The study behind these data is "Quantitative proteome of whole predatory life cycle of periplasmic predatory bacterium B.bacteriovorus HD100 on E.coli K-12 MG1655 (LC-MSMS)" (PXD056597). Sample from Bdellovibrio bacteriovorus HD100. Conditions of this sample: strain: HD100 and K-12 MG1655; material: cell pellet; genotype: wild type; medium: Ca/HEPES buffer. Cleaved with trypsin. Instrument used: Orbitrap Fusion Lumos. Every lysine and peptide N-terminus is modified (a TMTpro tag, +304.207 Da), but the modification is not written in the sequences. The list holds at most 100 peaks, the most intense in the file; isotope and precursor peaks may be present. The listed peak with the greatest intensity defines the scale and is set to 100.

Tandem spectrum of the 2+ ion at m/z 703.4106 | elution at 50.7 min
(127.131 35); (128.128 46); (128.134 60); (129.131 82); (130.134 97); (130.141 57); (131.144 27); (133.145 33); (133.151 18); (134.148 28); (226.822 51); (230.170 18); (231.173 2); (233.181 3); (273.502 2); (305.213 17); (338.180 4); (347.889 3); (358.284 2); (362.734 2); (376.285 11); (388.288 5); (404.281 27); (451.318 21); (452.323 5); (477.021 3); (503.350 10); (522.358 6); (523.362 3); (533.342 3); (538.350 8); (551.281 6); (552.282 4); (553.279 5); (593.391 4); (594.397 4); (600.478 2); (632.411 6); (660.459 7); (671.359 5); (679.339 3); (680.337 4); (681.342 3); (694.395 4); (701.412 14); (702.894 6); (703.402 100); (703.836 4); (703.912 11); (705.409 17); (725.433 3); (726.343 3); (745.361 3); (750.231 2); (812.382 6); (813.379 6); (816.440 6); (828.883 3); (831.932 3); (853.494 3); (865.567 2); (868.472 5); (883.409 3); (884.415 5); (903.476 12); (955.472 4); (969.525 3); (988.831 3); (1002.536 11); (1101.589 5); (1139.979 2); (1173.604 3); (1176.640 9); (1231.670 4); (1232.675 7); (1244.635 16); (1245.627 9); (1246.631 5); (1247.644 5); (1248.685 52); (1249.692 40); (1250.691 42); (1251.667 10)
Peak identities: 127.13 reporter ion, 128.13 reporter ion, 128.13 reporter ion, 129.13 reporter ion, 130.13 reporter ion, 130.14 reporter ion, 131.14 reporter ion, 133.15 reporter ion, 133.15 reporter ion, 134.15 reporter ion, 305.21 tag ion, 376.29 a1, 404.28 b1, 451.32 y1, 452.32 y1 M+1, 503.35 b2, 538.35 y2, 701.41 y3, 705.41 b4, 816.44 y4, 868.47 b5, 903.48 y5, 1002.54 y6
Ranking:
1. VVSDYSK [confident, 99%]
Theoretical neutral mass: 1404.8110 Da; Explained intensity: 54%; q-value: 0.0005; Protein match: Putative endonuclease (Bd1934, Q6MLS2); Protein positions: 133-139